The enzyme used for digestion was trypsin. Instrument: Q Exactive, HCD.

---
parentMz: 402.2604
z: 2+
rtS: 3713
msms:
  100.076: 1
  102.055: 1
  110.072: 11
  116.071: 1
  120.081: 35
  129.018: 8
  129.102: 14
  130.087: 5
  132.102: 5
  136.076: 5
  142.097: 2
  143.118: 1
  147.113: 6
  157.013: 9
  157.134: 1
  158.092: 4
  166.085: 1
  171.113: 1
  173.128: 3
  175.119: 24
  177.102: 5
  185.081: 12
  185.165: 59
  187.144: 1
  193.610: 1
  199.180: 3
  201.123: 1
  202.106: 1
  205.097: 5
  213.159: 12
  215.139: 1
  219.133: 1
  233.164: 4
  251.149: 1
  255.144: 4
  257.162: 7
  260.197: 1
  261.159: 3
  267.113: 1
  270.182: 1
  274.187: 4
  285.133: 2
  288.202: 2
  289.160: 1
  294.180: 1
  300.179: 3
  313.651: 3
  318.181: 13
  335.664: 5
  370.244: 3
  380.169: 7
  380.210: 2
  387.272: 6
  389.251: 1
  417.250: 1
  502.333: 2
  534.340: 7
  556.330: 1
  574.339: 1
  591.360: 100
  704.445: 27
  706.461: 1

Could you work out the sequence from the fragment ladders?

Precursor (2+) at m/z 402.2604: neutral mass 802.506 Da.

Reading the y ions from the C-terminus, with water plus a proton (19.018) as the start:
y1 175.119: +156.101 = R
y2 274.187: +99.068 = V
y3 387.272: +113.085 = L/I
y4 534.340: +147.068 = F
y5 591.360: +57.020 = G
y6 704.445: +113.085 = L/I
From the last y ion to the whole peptide (MH+): 99.07 = V

Series: b; read from: N-terminus; start: a proton (1.007):
b2 213.159: +212.152 = tentatively L/I + V, order unknown
b3 270.182: +57.023 = G
b4 417.250: +147.068 = F
Mass difference, last b ion to MH+ minus H2O: 368.25 = a gap, not read here

matched_peptide = VLGFLVR; calculated_mass = 802.507 Da. Telling L from I takes more than these masses.

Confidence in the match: 99%
Peak annotations: 120.081 is immonium F, 143.118 is internal-LG-CO, 158.092 is y1-NH3+, 171.113 is internal-LG, 175.119 is y1+, 177.102 is internal-GF-CO, 185.165 is a2+, 205.097 is internal-GF, 213.159 is b2+, 233.164 is internal-FL-CO, 257.162 is y2-NH3+, 261.159 is internal-FL, 270.182 is b3+, 274.187 is y2+, 318.181 is internal-LGF, 370.244 is y3-NH3+, 387.272 is y3+, 417.250 is b4+, 534.340 is y4+, 574.339 is y5-NH3+, 591.360 is y5+, 704.445 is y6+